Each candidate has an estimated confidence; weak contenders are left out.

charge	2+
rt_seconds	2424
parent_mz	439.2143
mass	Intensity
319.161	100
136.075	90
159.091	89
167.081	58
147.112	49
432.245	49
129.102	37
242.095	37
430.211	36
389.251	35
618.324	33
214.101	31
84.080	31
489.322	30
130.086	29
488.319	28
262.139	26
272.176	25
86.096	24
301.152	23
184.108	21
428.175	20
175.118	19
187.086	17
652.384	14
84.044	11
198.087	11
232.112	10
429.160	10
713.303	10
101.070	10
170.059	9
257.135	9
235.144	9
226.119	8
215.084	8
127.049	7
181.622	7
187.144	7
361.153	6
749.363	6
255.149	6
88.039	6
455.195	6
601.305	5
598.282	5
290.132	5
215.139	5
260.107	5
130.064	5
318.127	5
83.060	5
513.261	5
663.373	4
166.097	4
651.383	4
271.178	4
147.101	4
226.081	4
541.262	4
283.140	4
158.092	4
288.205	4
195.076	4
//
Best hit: QMWIGDK
Assignment confidence: very high, 99%
Modifications: none
Chemical formula: C39H60N10O11S
Precursor error: -2.6 ppm
Share of listed intensity explained: 56%
Organism: Escherichia coli
Measured neutral mass: 876.414 Da
Order taken from the database: none
Assignments:
m/z 319.161: y3
m/z 159.091: imm(W)
m/z 147.112: y1
m/z 432.245: y4
m/z 129.102: y1-H2O
m/z 242.095: b2-H2O
m/z 430.211: p-H2O++
m/z 618.324: y5
m/z 84.080: imm(K-NH3)
m/z 130.086: y1-NH3
m/z 262.139: y2
m/z 86.096: imm(L/I)
m/z 301.152: y3-H2O
m/z 428.175: b3-H2O
m/z 84.044: imm(Q-NH3)
m/z 232.112: a2
m/z 429.160: b3-NH3
m/z 713.303: b6-H2O
m/z 101.070: a1
m/z 749.363: y6
m/z 88.039: imm(D)
m/z 598.282: b5-H2O
m/z 290.132: int. MW-CO
m/z 260.107: b2
m/z 318.127: int. MW
m/z 541.262: b4-H2O

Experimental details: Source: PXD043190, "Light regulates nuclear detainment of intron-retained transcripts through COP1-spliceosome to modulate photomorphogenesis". In terms of species, the sample is from Arabidopsis thaliana. Proteins were cut into peptides with trypsin. Peptides were fragmented with HCD and the spectra were recorded on Orbitrap Fusion.